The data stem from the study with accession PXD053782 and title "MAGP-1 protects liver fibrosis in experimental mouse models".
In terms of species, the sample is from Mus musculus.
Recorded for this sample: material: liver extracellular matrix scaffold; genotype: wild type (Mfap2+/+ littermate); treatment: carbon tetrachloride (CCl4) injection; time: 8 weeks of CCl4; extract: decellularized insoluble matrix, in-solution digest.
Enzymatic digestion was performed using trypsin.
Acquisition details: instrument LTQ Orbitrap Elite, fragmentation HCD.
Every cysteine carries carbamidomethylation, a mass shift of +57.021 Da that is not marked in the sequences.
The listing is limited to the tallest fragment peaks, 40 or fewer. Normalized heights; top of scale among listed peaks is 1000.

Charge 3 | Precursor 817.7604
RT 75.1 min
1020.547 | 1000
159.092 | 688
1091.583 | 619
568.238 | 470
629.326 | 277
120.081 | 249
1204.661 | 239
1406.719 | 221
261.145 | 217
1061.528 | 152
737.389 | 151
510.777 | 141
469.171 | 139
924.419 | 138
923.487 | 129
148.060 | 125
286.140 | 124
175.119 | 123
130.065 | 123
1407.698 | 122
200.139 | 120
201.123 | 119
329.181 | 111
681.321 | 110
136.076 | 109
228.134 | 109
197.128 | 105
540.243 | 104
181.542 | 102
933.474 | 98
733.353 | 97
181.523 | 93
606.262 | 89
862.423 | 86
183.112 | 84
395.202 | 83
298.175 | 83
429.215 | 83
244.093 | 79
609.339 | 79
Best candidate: QVTPTSFTAQWIAPSVQLTGYR
Match probability: 0.99
Mods: none
Chemical formula: C112H171N29O33
Calculated mass: 2450.2594 Da
Mass error: -0.0 ppm
Bond coverage: 13 of 21
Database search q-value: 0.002
Measured neutral mass: 2450.259 Da
Marked peaks: Imm-F at 120.081, Imm-Y at 136.076, Imm-W at 159.092, y1 at 175.119, internal VT-H2O at 183.112, a2 at 200.139, internal VT at 201.123, b2 at 228.134, internal PTS at 286.140, internal VTP at 298.175, b3 at 329.181, y3 at 395.202, y9²⁺ at 510.777, y5 at 609.339, y6 at 737.389, b8 at 862.423, y8 at 923.487, b9 at 933.474, y9 at 1020.547, b10 at 1061.528, y10 at 1091.583, y11 at 1204.661